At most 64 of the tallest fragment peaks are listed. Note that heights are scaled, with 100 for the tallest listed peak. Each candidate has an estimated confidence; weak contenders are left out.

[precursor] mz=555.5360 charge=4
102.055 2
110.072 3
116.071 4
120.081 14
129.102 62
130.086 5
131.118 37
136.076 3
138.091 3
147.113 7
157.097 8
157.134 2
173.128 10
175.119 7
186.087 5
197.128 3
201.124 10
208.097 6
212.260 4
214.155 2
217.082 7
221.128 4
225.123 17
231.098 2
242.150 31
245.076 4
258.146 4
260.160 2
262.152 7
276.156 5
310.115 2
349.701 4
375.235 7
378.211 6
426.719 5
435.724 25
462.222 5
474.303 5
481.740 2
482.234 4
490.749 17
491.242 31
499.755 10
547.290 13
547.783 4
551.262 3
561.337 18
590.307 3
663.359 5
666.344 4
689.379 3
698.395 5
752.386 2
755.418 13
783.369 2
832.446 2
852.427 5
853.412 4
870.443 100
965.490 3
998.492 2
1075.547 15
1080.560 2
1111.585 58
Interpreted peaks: 870.443 (b16-H2O++) | 129.102 (a2) | 120.081 (immonium F) | 157.097 (b2) | 147.113 (y1) | 462.222 (y4) | 130.086 (y1-NH3) | 276.156 (y2) | 258.146 (a3) | 590.307 (y5) | 689.379 (y6) | 832.446 (y7) | 102.055 (immonium E) | 481.740 (y8-NH3++) | 1080.560 (y9) | 783.369 (b7)
Peptide: GVEERPDGVTVTFE(me)VKGEEK
Posterior probability: 35%
Other possibilities: another sequence or form, 65%

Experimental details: The sample comes from Bacillus subtilis subsp. subtilis str. 168. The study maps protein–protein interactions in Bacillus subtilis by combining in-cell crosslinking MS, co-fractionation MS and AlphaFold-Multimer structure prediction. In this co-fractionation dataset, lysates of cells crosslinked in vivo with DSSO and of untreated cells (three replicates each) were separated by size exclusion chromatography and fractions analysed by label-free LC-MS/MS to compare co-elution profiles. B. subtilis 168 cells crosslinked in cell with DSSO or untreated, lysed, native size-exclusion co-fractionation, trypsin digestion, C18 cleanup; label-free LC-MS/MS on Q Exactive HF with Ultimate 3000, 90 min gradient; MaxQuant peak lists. Experimental condition: strain: 168. Digestion was done with trypsin.